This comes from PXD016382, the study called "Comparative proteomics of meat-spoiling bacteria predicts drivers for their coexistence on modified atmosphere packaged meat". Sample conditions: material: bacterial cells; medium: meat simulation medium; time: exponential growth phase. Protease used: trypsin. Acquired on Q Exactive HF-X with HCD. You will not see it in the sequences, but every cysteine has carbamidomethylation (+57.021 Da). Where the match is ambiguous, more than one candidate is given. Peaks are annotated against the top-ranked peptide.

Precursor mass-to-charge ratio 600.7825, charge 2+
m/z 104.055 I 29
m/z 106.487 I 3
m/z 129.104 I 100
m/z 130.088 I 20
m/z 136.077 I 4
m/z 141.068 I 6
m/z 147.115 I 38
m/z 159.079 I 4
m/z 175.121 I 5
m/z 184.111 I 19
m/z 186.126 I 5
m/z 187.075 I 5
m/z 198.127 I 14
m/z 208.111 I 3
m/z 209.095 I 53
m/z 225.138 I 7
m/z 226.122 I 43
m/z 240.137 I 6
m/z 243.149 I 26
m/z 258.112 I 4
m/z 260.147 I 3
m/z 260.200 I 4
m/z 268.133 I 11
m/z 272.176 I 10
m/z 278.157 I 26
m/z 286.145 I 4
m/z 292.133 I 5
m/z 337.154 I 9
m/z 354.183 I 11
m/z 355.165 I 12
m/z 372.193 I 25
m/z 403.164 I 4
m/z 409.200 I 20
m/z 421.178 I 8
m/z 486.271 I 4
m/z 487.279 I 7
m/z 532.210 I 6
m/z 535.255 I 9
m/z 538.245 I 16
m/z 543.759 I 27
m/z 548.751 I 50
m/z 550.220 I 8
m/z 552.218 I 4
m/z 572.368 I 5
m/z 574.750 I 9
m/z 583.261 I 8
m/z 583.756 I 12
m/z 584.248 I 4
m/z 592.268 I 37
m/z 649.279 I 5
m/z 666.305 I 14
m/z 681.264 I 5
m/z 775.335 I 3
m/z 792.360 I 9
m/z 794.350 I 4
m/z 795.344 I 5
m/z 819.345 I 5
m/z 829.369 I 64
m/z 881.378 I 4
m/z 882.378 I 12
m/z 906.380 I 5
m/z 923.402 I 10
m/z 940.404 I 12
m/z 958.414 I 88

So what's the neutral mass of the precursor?
1199.550 Da, obtained as 2 × (m/z − 1.00728).

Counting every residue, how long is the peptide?
The peptide is 9 residues long.

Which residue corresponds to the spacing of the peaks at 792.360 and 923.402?
The separation is 131.042, consistent with methionine (M) at residue mass 131.040.

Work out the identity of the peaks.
{"147.115": "y1 +K", "278.157": "y2 +M", "409.200": "y3 +M", "538.245": "y4 +E", "666.305": "y5 +Q", "829.369": "y6 +Y", "958.414": "y7 +E", "543.759": "y8^2 +K", "243.149": "b2 +NK", "372.193": "b3 +E", "535.255": "b4 +Y", "268.133": "b4^2", "792.360": "b6 +QE", "923.402": "b7 +M", "129.104": "y1-18", "130.088": "y1-17", "260.147": "y2-18", "649.279": "y5-17", "940.404": "y7-18", "225.138": "b2-18", "226.122": "b2-17", "354.183": "b3-18", "355.165": "b3-17", "775.335": "b6-17", "906.380": "b7-17", "592.268": "precursor-17^2", "258.112": "internal QE", "292.133": "internal YQ", "403.164": "internal EYQ-18", "421.178": "internal EYQ", "550.220": "internal EYQE", "552.218": "internal YQEM", "104.055": "imm. M", "136.077": "imm. Y"}

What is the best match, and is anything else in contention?
- NKEYQEMMK (prob. 99%)

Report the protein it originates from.
Extracellular electron transfer flavoprotein PplA (pplA, A0AAW9K6Z1, Carnobacterium maltaromaticum), residues 234 to 242.

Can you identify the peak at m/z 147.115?
That peak, m/z 147.115, is y1: the last residue (K), charge 1+.

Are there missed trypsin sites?
1, namely after K2.

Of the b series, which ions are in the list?
b2, b3, b4, b6 and b7.